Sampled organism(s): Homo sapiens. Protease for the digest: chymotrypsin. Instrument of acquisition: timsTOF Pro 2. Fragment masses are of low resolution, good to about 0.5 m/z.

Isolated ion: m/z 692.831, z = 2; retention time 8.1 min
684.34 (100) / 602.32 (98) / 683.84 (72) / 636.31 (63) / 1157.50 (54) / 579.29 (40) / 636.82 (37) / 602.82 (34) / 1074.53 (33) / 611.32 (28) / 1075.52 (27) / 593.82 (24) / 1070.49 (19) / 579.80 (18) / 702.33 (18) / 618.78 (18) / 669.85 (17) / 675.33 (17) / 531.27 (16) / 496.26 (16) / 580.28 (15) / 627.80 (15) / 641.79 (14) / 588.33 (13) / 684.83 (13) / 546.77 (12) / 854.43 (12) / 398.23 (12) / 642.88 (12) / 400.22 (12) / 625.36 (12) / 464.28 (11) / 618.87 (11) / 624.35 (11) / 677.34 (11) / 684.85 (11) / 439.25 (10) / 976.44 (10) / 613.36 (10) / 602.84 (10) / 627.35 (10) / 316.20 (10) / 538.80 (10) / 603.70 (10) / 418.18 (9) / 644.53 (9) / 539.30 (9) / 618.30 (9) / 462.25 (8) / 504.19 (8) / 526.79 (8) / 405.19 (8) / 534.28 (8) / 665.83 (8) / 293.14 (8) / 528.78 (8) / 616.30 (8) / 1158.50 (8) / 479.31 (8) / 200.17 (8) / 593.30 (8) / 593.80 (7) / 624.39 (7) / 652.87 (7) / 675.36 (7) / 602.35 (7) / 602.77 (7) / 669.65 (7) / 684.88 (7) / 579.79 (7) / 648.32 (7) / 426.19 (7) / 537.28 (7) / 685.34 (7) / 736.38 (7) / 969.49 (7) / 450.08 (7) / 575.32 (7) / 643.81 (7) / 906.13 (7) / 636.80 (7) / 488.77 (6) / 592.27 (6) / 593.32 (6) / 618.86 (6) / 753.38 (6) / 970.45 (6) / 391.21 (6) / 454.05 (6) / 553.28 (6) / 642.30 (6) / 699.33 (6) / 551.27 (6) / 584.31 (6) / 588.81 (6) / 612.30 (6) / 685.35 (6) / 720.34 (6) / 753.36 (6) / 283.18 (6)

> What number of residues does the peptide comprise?
Residue count: 12.

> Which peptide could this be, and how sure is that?
  INSTDTEKGKEY - firm

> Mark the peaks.
602.32 → b_11²⁺
683.84 → precursor-H2O²⁺
636.31 → y_11²⁺
1157.50 → y_10
579.29 → y_10²⁺
1074.53 → b_10
1075.52 → b_10 13C
1070.49 → y_9
531.27 → b_5
496.26 → y_4
854.43 → y_7
398.23 → b_4-H2O
624.35 → y_5
439.25 → y_3
293.14 → y_2-H2O
1158.50 → y_10 13C
200.17 → a_2
736.38 → y_6-NH3
969.49 → y_8
753.38 → y_6

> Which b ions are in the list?
b5, b10 and b11.

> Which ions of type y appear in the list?
y3, y4, y5, y6, y7, y8, y9, y10 and y11.

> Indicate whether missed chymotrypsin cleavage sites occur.
Zero.

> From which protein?
Solute carrier family 12 member 5 (SLC12A5, Q9H2X9), residues 52 to 63.